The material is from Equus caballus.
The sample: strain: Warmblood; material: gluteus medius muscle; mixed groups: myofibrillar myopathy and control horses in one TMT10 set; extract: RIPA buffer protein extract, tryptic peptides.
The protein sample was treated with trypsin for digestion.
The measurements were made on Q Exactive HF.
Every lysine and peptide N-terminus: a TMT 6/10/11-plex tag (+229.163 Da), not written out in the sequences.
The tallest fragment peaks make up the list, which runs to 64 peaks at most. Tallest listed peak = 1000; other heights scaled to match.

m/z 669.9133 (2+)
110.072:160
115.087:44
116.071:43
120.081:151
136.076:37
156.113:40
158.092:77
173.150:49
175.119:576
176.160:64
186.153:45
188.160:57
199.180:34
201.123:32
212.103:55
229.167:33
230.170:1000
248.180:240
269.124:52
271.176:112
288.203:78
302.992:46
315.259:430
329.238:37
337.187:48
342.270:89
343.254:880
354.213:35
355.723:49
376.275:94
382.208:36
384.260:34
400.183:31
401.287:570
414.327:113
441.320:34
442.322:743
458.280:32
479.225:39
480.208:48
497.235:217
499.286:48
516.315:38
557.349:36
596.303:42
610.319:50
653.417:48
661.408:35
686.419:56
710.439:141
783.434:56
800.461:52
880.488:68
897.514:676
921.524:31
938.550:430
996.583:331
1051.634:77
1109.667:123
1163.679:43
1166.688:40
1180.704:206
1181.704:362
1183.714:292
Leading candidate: IVPNGLDILR (confidence 0.99)
Modifications: only the fixed ones
Chemical formula: C58[13C]4H108N15[15N]O16
Theoretical neutral mass: 1337.8234 Da
Backbone bonds with an ion: 9 of 9
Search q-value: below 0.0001
From protein: Glycogen debranching enzyme (AGL, A8BQB4)
Measured neutral mass: 1337.812 Da
Peak annotations:
y1-NH3	158.092
y1	175.119
internal-PN	212.103
cleaved tag	230.170
internal-PNG	269.124
y2-NH3	271.176
y2	288.203
a1	315.259
b1	343.254
internal-PNGL	382.208
y3-NH3	384.260
internal-NGLD	400.183
y3	401.287
a2	414.327
b2	442.322
internal-PNGLD	497.235
y4-NH3	499.286
y4	516.315
internal-PNGLDI	610.319
b4	653.417
precursor-NH3²⁺	661.408
y6	686.419
b5	710.439
y7-NH3	783.434
y7	800.461
y8-NH3	880.488
y8	897.514
b7-NH3	921.524
b7	938.550
y9	996.583
b8	1051.634